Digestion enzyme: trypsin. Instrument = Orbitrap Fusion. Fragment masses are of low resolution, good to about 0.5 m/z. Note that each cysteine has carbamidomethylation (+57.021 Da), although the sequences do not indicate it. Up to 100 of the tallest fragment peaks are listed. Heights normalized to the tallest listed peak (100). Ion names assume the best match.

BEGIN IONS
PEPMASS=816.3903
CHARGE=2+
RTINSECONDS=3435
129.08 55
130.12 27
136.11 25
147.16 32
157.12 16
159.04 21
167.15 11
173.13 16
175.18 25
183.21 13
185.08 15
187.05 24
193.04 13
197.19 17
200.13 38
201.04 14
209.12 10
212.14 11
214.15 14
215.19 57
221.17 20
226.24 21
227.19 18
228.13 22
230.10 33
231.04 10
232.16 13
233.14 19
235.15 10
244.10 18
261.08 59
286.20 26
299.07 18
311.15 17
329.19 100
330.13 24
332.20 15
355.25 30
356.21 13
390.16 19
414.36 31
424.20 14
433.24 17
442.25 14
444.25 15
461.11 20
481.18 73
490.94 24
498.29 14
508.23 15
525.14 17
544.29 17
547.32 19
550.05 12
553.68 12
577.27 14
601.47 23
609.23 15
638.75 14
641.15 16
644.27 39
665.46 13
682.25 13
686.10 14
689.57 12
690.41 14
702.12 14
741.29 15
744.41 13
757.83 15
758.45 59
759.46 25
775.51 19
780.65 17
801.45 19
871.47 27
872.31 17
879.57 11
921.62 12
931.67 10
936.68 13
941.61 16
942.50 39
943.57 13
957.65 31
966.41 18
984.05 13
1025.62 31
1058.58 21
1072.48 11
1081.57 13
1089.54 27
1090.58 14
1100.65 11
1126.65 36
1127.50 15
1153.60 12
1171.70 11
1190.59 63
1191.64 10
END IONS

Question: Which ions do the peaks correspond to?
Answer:
b3: 329.19
y4: 481.18
y10: 1190.59
y2: 261.08
y6: 758.45
b2: 215.19
y1-H2O: 129.08
y8: 942.50
y5: 644.27
y1: 147.16
y9: 1089.54
y7: 871.47
imm. Y: 136.11
y6 iso1: 759.46
a2: 187.05
y7 iso1: 872.31
b3-H2O: 311.15
b2-H2O: 197.19
b4: 442.25
b6: 690.41
y3 or b4-H2O: 424.20
y9 iso1: 1090.58
y8 iso1: 943.57
y9-NH3: 1072.48
y10 iso1: 1191.64

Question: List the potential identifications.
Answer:
- VDNITM[+15.9949]AINYGYNK, high

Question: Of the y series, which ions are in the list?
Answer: y1, y2, y4, y5, y6, y7, y8, y9 and y10.

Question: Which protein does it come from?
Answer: MaoC-like dehydratase (MSMEI_2149, I7G7I0), residues 80 to 93.

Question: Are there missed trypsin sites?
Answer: No.